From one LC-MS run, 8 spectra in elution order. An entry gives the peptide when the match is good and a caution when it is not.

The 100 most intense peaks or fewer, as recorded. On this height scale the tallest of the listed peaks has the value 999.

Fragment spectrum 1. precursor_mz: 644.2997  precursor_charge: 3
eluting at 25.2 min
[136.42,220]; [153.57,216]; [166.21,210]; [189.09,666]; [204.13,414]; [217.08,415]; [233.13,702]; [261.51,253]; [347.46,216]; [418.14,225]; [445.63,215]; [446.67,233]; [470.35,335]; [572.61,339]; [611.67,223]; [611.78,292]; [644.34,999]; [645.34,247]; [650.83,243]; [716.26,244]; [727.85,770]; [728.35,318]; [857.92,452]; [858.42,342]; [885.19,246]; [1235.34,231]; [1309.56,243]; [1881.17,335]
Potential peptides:
- SEPYKYREEQGC[Carbamidomethyl]SLGK: uncertain, 60%
Assignments:
a2 189.09
y2 204.13
b2 217.08
y12++ 727.85
y12++ 13C 728.35
y14++ 857.92
y14++ 13C 858.42

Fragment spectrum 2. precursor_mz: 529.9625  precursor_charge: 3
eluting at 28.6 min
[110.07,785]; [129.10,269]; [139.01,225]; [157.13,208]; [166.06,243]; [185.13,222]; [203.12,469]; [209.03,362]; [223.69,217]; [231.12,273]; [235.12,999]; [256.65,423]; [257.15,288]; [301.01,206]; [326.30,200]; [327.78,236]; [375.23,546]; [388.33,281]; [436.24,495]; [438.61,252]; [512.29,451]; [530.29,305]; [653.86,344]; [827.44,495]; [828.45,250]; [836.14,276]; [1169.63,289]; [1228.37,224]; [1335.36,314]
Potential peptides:
- LAPHKDIGMLHTVR: probable, 90%
Assignments:
immonium H 110.07
a2 157.13
b2 185.13
y4++ 256.65
y4++ 13C 257.15
y3 375.23
y11+++ 436.24
y4 512.29
y11++ 653.86
y10 1169.63

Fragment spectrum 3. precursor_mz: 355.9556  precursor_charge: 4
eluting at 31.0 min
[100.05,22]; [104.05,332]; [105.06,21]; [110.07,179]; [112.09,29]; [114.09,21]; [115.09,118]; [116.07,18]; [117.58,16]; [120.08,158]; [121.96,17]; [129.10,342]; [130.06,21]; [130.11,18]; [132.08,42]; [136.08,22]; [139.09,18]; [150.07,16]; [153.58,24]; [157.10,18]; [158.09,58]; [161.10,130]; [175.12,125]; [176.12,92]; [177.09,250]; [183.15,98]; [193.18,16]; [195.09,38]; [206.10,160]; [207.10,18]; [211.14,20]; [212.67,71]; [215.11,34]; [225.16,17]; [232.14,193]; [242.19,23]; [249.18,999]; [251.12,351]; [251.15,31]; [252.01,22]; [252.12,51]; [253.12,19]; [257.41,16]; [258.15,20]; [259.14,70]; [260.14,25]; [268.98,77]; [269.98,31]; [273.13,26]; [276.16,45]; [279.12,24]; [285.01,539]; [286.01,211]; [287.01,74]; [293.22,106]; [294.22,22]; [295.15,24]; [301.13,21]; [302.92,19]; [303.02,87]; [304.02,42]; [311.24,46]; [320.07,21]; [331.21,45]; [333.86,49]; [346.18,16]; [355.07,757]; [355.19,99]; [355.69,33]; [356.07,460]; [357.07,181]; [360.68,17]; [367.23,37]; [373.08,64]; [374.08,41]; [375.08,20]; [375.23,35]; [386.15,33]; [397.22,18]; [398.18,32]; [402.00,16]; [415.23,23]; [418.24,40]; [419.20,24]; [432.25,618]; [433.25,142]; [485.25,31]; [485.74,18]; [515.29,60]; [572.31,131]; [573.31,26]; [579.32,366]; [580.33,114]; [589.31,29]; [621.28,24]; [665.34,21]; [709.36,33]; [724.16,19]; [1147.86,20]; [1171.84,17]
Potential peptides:
- LKPLPYHGPSVGR: probable, 90%
Assignments:
immonium H 110.07
immonium R-NH3 112.09
immonium Y 136.08
y1-NH3 158.09
y1 175.12
y2-NH3 215.11
b2-NH3 225.16
y2 232.14
b2 242.19
y5++ 258.15
a3 311.24
y3 331.21
y7-H2O++ 346.18
y4 418.24
y9++ 485.25
y5 515.29
y6 572.31
y6 13C 573.31
y7 709.36

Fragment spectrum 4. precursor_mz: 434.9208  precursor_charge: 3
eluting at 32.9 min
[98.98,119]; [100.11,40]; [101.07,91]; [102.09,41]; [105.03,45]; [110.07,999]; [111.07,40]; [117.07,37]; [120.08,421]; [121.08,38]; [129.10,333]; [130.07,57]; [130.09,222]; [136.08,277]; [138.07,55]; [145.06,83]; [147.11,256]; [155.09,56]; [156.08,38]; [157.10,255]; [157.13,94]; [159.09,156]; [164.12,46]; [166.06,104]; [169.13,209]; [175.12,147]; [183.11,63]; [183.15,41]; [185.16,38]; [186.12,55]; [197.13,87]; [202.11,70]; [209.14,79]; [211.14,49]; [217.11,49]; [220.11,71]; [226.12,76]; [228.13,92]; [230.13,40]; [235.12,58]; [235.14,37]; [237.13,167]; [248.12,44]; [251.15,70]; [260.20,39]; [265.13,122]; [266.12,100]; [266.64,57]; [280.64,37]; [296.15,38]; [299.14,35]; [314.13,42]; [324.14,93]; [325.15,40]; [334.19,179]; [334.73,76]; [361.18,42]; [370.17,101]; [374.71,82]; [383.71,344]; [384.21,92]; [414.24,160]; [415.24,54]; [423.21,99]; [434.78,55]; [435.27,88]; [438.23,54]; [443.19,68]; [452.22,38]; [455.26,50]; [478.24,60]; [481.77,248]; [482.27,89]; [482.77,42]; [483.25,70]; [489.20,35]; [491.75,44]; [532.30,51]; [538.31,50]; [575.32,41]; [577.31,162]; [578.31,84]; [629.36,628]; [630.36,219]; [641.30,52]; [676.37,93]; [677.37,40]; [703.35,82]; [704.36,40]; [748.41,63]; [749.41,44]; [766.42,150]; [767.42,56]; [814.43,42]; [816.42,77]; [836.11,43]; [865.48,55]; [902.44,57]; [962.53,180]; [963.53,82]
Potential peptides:
- VGALPVHPSNALK: secure, 99%
Assignments:
immonium H 110.07
immonium H 13C 111.07
a2 129.10
y1-NH3 130.09
y1 147.11
b2 157.10
PV-CO internal 169.13
LP-CO internal 183.15
PV internal 197.13
VH-CO internal 209.14
LP internal 211.14
b3 228.13
HP internal 235.12
VH internal 237.13
y2 260.20
PSN internal 299.14
PVH internal 334.19
PSNA internal 370.17
y7-H2O++ 374.71
y7++ 383.71
y7++ 13C 384.21
b10-NH3++ 478.24
y9++ 481.77
y9++ 13C 482.27
y9++ 13C2 482.77
PSNAL internal 483.25
y5 532.30
y10++ 538.31
y6 629.36
y6 13C 630.36
y7-H2O 748.41
y7-H2O 13C 749.41
y7 766.42
y7 13C 767.42
y8 865.48
y9 962.53
y9 13C 963.53

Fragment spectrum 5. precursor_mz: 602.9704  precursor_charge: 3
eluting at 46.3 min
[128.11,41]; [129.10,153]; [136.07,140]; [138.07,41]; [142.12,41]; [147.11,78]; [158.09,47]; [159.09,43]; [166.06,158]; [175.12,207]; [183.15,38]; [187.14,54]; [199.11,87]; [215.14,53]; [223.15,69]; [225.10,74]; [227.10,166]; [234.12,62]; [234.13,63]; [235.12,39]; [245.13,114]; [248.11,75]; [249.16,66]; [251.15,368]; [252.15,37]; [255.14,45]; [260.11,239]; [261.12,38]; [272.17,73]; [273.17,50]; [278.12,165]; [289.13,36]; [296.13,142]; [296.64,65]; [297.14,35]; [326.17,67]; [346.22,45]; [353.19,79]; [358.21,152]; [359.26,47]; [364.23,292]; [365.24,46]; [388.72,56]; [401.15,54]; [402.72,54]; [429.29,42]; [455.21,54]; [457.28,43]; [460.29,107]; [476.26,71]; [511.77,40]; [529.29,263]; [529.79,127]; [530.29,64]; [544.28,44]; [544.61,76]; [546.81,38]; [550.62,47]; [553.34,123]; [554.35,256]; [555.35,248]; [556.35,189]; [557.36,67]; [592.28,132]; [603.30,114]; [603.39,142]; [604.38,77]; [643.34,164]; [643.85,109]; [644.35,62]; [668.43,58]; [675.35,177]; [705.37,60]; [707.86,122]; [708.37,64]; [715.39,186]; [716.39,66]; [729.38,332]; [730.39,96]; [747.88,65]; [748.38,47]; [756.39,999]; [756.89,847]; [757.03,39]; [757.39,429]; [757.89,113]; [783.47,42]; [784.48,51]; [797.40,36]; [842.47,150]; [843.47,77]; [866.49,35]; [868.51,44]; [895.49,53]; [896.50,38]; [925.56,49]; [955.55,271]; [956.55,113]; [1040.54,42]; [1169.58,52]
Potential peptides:
- ASHPEVEWRPIAQMR: secure, 99%
Assignments:
y1-NH3 158.09
immonium W 159.09
y1 175.12
b3-H2O 278.12
y2-NH3 289.13
b3 296.13
b3 13C 297.14
PEVE internal 455.21
y8++ 529.29
y8++ 13C 529.79
y8++ 13C2 530.29
y10++ 643.34
y10++ 13C 643.85
y10++ 13C2 644.35
y11++ 707.86
y11++ 13C 708.37
y6 715.39
y6 13C 716.39
y12-NH3++ 747.88
y12-NH3++ 13C 748.38
y12++ 756.39
y12++ 13C 756.89
y12++ 13C2 757.39
y12++ 13C3 757.89
y8-NH3 1040.54
y9-NH3 1169.58

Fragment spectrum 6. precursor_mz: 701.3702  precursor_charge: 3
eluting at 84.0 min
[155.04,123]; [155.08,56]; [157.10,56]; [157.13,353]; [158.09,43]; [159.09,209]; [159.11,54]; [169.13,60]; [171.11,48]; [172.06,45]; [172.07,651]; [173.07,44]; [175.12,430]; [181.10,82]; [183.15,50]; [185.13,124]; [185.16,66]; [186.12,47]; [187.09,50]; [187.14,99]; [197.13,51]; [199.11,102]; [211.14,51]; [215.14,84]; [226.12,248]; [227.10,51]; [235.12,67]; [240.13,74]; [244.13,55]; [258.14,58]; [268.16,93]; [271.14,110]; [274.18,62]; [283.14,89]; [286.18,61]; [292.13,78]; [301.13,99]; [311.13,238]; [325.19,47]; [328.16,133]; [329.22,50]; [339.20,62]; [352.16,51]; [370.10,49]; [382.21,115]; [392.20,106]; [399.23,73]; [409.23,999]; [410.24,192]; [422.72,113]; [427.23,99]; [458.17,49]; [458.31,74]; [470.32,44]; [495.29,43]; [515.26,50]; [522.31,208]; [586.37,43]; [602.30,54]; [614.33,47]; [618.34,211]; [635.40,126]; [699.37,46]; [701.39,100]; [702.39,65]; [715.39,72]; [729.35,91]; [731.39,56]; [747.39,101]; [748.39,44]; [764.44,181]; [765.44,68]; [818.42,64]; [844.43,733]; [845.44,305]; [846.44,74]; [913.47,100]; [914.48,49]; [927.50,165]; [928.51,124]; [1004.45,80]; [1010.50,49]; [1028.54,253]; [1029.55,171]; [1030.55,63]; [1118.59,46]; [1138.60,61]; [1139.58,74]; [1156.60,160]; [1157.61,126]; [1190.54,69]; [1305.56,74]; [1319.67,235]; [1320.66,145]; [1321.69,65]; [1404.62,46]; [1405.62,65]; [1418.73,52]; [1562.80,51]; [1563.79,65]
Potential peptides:
- GNVGVIGSVYQTYELIPHR: secure, 99%
Assignments:
b2-NH3 155.04
VG internal 157.10
y1-NH3 158.09
IG internal 171.11
b2 172.07
b2 13C 173.07
y1 175.12
IP-CO internal 183.15
IP internal 211.14
GSV-H2O internal 226.12
PH internal 235.12
IGS-H2O internal 240.13
GSV internal 244.13
IGS internal 258.14
b3 271.14
YQ internal 292.13
b4-NH3 311.13
b4 328.16
y3-NH3 392.20
a5 399.23
y3 409.23
b5 427.23
y4 522.31
y5 635.40
y6 764.44
y6 13C 765.44
y7 927.50
y7 13C 928.51
y8 1028.54
y8 13C 1029.55
y8 13C2 1030.55
y9-H2O 1138.60
y9-NH3 1139.58
y9 1156.60
y9 13C 1157.61
y10 1319.67
b13-H2O 1320.66
y11 1418.73
y13 1562.80
y13 13C 1563.79
Looks chimeric with: ALTLYHVDWC[Carbamidomethyl]PEC[Carbamidomethyl]ALVR [z=3] - b2 185.13, y2 274.18, b3 286.18, y4 458.31, y5 618.34, y7 844.43, b8 913.47, y9 1190.54, y10 1305.56, y11 1404.62

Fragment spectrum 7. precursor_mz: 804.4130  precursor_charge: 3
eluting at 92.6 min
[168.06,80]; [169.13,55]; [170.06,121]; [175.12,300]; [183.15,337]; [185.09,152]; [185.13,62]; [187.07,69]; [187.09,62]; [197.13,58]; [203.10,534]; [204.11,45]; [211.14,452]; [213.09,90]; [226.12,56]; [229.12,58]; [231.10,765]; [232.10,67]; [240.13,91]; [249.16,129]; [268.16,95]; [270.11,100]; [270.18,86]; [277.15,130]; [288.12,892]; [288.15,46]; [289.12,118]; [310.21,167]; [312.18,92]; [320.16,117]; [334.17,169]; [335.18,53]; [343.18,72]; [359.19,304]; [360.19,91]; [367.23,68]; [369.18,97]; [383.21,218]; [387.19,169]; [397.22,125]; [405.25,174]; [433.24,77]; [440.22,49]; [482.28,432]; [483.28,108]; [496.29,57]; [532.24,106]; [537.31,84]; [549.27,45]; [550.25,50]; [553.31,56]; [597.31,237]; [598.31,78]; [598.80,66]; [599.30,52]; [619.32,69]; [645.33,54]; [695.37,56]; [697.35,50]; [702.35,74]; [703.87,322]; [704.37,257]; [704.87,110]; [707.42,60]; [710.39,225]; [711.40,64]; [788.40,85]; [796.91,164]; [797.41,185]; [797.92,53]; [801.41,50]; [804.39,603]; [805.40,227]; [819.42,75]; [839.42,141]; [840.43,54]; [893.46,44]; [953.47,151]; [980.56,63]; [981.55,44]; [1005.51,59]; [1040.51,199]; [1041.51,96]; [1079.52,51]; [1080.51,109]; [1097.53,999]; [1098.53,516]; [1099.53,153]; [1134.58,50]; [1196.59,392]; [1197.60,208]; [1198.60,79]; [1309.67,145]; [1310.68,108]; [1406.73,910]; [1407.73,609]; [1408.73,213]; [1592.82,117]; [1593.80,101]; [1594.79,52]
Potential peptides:
- TEGVYLGVWPLVGSNEIDVAHR: secure, 99%
Assignments:
y1 175.12
PL-CO internal 183.15
EG internal 187.07
a2 203.10
a2 13C 204.11
PL internal 211.14
b2-H2O 213.09
ID internal 229.12
b2 231.10
b2 13C 232.10
YL-CO internal 249.16
b3-H2O 270.11
LGV internal 270.18
YL internal 277.15
b3 288.12
b3 13C 289.12
PLV internal 310.21
y2 312.18
GVY internal 320.16
YLG internal 334.17
YLG internal 13C 335.18
GVW internal 343.18
a4 359.19
a4 13C 360.19
PLVG internal 367.23
b4-H2O 369.18
y3 383.21
b4 387.19
WPL internal 397.22
GVYL internal 433.24
GVWP internal 440.22
y4 482.28
y4 13C 483.28
VWPL internal 496.29
b5-H2O 532.24
y10++ 549.27
b5 550.25
y5 597.31
y5 13C 598.31
y11++ 598.80
y11++ 13C 599.30
b6-H2O 645.33
b7-H2O 702.35
y13++ 703.87
y13++ 13C 704.37
y13++ 13C2 704.87
y6 710.39
y6 13C 711.40
y14-NH3++ 788.40
y14++ 796.91
y14++ 13C 797.41
b8-H2O 801.41
b8 819.42
y7 839.42
y7 13C 840.43
y8 953.47
b9 1005.51
y9 1040.51
y9 13C 1041.51
y10-H2O 1079.52
y10-NH3 1080.51
y10 1097.53
y10 13C 1098.53
y10 13C2 1099.53
y11 1196.59
y11 13C 1197.60
y11 13C2 1198.60
y12 1309.67
y12 13C 1310.68
y13 1406.73
y13 13C 1407.73
y13 13C2 1408.73
y14 1592.82

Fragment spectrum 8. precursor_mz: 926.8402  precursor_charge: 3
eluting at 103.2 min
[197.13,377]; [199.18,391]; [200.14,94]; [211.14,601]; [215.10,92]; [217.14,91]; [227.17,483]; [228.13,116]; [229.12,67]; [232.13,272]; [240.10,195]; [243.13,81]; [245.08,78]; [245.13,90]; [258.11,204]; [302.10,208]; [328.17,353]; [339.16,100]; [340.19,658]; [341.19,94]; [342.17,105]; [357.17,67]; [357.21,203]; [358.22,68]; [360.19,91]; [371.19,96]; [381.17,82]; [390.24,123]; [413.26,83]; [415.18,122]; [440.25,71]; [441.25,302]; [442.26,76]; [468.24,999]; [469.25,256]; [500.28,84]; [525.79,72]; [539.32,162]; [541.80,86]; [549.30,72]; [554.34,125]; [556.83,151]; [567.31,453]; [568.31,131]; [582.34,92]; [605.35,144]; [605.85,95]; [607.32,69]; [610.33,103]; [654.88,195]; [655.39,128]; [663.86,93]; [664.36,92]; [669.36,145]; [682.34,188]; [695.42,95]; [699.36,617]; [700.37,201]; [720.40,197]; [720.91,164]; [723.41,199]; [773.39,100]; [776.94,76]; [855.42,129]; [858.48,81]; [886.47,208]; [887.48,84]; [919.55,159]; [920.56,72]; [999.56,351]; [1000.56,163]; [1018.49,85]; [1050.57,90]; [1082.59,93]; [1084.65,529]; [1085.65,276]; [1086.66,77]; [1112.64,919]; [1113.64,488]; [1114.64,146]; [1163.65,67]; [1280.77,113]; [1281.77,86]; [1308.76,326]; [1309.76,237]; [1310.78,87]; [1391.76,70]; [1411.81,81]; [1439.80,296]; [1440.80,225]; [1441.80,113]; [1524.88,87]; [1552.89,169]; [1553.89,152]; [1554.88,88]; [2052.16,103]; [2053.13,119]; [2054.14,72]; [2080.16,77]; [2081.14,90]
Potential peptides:
- ILYPIRENIPVMLIDEGIPLEQVN: secure, 99%
Assignments:
a2 199.18
y2-NH3 215.10
b2 227.17
y2 232.13
DEG internal 302.10
PVM internal 328.17
ENI-H2O internal 339.16
PLE internal 340.19
PLE internal 13C 341.19
ENI internal 357.17
MLI internal 358.22
y3 360.19
LEQ internal 371.19
b3 390.24
IDEG internal 415.18
IPVM internal 441.25
IPVM internal 13C 442.26
PLEQ internal 468.24
PLEQ internal 13C 469.25
b8++ 500.28
PVMLI internal 554.34
b9++ 556.83
PLEQV internal 567.31
PLEQV internal 13C 568.31
b10++ 605.35
b10++ 13C 605.85
PIREN internal 610.33
b11++ 654.88
b11++ 13C 655.39
PVMLID internal 669.36
y6-NH3 682.34
y6 699.36
y6 13C 700.37
b12++ 720.40
b12++ 13C 720.91
PIRENI internal 723.41
b13++ 776.94
b8 999.56
b8 13C 1000.56
a9 1084.65
a9 13C 1085.65
a9 13C2 1086.66
b9 1112.64
b9 13C 1113.64
b9 13C2 1114.64
a11 1280.77
a11 13C 1281.77
b11 1308.76
b11 13C 1309.76
b11 13C2 1310.78
a12 1411.81
b12 1439.80
b12 13C 1440.80
b12 13C2 1441.80
a13 1524.88
b13 1552.89
b13 13C 1553.89
b13 13C2 1554.88

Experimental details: The sample under study is from Nitrospira moscoviensis. The sample: run type: fraction series; strain: M-1; genome: NZ_CP011801.1; material: cells; medium: NOB mineral salts medium with nitrite; setting: membrane bioreactor, steady state; extract: soluble protein fraction, high pH reversed-phase fractionated; fraction: high pH fraction 6. Digest: trypsin. The instrument was Q Exactive.